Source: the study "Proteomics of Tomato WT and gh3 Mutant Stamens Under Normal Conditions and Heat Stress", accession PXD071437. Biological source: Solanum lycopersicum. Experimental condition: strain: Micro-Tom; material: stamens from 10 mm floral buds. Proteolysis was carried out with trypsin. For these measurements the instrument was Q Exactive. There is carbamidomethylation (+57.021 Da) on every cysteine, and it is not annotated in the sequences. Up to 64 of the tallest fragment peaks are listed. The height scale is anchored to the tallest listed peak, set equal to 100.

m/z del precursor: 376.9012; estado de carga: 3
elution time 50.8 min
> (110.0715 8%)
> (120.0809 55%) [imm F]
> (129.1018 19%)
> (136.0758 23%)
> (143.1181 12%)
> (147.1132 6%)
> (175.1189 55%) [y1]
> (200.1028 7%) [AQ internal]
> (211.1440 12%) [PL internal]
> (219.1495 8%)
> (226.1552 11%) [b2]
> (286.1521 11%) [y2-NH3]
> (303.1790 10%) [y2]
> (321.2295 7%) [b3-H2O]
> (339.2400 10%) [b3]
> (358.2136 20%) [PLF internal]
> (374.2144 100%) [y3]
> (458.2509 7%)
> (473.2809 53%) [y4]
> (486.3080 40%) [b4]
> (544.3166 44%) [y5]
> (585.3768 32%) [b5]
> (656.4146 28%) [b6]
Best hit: KPLFVAVAQR - 0.99
Modifications: none | Formula: C53H89N15O12 | Monoisotopic mass: 1127.6815 Da | Explained intensity: 86% | Source protein: Polyadenylate-binding protein (LOC101264108, A0A494G8K5) | Protein's organism: Solanum lycopersicum | Neutral mass: 1127.682 Da